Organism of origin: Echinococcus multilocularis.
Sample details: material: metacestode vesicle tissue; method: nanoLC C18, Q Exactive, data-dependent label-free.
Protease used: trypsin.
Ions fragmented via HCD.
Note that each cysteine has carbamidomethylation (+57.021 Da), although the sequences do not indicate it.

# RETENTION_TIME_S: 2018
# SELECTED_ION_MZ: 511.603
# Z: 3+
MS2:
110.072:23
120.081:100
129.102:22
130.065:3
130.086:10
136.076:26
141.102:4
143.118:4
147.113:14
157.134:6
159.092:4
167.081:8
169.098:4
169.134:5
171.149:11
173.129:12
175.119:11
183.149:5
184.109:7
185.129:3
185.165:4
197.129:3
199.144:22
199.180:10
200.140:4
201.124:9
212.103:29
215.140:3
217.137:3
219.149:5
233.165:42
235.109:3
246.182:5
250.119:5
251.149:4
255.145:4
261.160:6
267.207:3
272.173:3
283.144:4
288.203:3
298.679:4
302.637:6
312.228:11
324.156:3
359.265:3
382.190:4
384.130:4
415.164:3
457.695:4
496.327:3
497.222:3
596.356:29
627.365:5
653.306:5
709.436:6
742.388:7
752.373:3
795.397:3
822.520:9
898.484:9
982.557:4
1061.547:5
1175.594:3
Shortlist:
  FLPNYGVDMHLVK | 99%
Modified residues: none
Intensity explained: 56%
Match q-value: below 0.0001
Protein match: FERM central domain (EmuJ_001079700, A0A068YEV5)
Species: Echinococcus multilocularis
Neutral mass: 1531.787 Da
Matched peaks: {"imm H": 110.072, "imm F": 120.081, "y(1)-H2O": 129.102, "y(1)-NH3": 130.086, "imm Y": 136.076, "y(1)": 147.113, "int(PN-CO)": 184.109, "int(PN)": 212.103, "a(2)": 233.165, "y(2)": 246.182, "int(HL)": 251.149, "b(2)": 261.160, "y(3)": 359.265, "int(MHL)": 382.190, "y(4)": 496.327, "int(DMHL)": 497.222, "y(5)": 627.365, "y(6)": 742.388, "y(8)": 898.484, "y(9)": 1061.547, "y(10)": 1175.594}